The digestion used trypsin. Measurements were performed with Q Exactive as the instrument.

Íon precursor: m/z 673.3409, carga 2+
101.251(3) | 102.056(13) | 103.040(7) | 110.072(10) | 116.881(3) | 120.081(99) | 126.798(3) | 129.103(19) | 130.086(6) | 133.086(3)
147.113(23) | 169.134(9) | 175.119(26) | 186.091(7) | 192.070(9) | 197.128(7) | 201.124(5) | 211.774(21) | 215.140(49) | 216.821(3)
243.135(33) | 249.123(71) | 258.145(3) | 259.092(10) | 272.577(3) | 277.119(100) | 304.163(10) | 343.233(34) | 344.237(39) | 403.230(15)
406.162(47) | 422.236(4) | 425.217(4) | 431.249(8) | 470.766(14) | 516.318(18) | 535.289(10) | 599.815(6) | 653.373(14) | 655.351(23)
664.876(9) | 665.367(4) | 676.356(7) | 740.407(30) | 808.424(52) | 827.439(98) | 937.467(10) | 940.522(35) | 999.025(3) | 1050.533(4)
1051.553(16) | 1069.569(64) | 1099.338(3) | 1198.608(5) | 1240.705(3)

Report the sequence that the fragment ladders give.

Precursor neutral mass is 1344.667 Da (m/z 673.3409, charge state 2+).

Reading from the C-terminal end, the y series starts at water plus a proton (19.018):
y1 175.119: +156.101 = R
y2 304.163: +129.044 = E
y3 403.230: +99.067 = V
y4 516.318: +113.088 = L/I
y5 653.373: +137.055 = H
y6 740.407: +87.034 = S
y7 827.439: +87.032 = S
y8 940.522: +113.083 = L/I
y9 1069.569: +129.047 = E
y10 1198.608: +129.039 = E
Spacing between the final y ion and MH+: 147.07 = F

b ladder (N-terminus first), start = proton (1.007):
b2 277.119: +276.112 = a gap that fits E + F (order open)
b3 406.162: +129.043 = E

The peptide assignment is FEELSSHLVER, for which the calculated mass is 1344.667 Da. These steps cannot tell L from I.

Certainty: high
Marked peaks: y(1) (175.119), y(2) (304.163), y(3) (403.230), y(4) (516.318), y(5) (653.373), y(6) (740.407), y(7) (827.439), y(8) (940.522), y(8)(2+) (470.766), y(9) (1069.569), y(9)(2+) (535.289), y(10) (1198.608), y(10)(2+) (599.815), b(2) (277.119), b(3) (406.162), y(9)-H2O (1051.553), a(2) (249.123), int. LS (201.124), int. EL-CO (215.140), int. EL (243.135), int. EE (259.092), int. LSSH (425.217), E immonium (102.056), H immonium (110.072), F immonium (120.081)